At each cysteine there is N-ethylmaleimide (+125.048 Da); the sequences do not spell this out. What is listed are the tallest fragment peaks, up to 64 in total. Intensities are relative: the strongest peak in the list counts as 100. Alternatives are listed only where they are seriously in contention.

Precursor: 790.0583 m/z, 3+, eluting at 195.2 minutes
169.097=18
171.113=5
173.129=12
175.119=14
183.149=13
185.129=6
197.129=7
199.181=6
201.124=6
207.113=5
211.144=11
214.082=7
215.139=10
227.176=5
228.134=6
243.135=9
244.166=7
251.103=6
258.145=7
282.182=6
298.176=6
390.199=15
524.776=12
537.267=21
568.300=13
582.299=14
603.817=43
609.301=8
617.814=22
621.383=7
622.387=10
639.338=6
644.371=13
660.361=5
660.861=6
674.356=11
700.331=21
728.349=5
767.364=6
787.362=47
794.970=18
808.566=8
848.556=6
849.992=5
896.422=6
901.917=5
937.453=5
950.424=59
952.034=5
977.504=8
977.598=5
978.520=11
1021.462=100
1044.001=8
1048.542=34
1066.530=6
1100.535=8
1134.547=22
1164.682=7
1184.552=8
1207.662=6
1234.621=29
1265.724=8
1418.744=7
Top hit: APLSIVHSENWLAYSYFNEK
Certainty: 99%
Modified residues: none
Calculated mass: 2367.1535 Da
Mass error: -0.2 ppm
Matched intensity: 61%
Bonds covered: 10 of 19
Order taken from the database: A1-P2, S4-N10, N18-K20
Fragment annotation: 390.199 (y3), 537.267 (y4), 700.331 (y5), 787.362 (y6), 950.424 (y7), 1021.462 (y8), 1134.547 (y9), 1044.001 (y17++), 1100.535 (y18++), 169.097 (b2), 282.182 (b3), 1048.542 (b10), 524.776 (b10++), 1234.621 (b11), 617.814 (b11++), 674.356 (b12++), 1418.744 (b13), 258.145 (y2-H2O), 609.301 (b11-NH3++), 173.129 (internal LS-CO), 183.149 (internal PL-CO), 185.129 (internal LA), 201.124 (internal LS), 211.144 (internal PL), 251.103 (internal YS), 298.176 (internal PLS)

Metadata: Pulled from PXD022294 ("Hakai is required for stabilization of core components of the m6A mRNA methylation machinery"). Sample species: Drosophila melanogaster. Sample details: strain: S2R+; material: cells; genotype: control knockdown (lacZ dsRNA). The proteins were cleaved with trypsin. Spectra were acquired by HCD fragmentation; the instrument was Q Exactive Plus.